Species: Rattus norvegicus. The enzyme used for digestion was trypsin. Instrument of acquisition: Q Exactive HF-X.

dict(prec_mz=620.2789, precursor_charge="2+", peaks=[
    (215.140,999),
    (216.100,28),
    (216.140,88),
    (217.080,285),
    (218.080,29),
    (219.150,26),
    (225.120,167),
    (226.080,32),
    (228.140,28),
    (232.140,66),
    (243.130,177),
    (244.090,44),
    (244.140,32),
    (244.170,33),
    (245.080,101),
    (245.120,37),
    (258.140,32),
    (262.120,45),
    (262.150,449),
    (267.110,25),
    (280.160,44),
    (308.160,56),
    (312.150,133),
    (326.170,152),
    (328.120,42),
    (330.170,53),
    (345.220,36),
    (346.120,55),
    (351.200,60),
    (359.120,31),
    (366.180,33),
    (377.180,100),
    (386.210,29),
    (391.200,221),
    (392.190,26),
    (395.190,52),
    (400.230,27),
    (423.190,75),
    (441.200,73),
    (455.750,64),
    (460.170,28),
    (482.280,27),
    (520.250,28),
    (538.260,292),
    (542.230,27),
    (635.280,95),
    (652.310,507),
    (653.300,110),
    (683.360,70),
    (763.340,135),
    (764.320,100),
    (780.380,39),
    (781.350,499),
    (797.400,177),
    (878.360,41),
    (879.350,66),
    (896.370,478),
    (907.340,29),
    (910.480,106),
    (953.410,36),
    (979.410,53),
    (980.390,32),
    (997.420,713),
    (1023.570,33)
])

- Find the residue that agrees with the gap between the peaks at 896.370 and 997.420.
  Observed 101.050, residue mass 101.048, matched to threonine (T).

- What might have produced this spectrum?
  ELTDENFESR
Conf.: confident, 99%
Competing matches: none

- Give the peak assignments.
  a(2) at 215.140; y(8) at 997.420; y(5) at 652.310; y(6) at 781.350; y(7) at 896.370; y(2) at 262.150; y(4) at 538.260; internal TD at 217.080; y(3) at 391.200; b(2) at 243.130; b(2)-H2O at 225.120; b(3)-H2O at 326.170; y(6)-H2O at 763.340; y(6)-NH3 at 764.320; y(5)-NH3 at 635.280; b(4)-H2O at 441.200; y(7)-NH3 at 879.350; y(8)-H2O at 979.410; internal NF at 262.120; internal EN at 244.090; y(7)-H2O at 878.360; y(2)-NH3 at 245.120; internal EN-H2O at 226.080; y(8)-NH3 at 980.390; y(2)-H2O at 244.140; internal DEN at 359.120; y(4)-H2O at 520.250

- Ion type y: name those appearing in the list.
  y2, y3, y4, y5, y6, y7 and y8.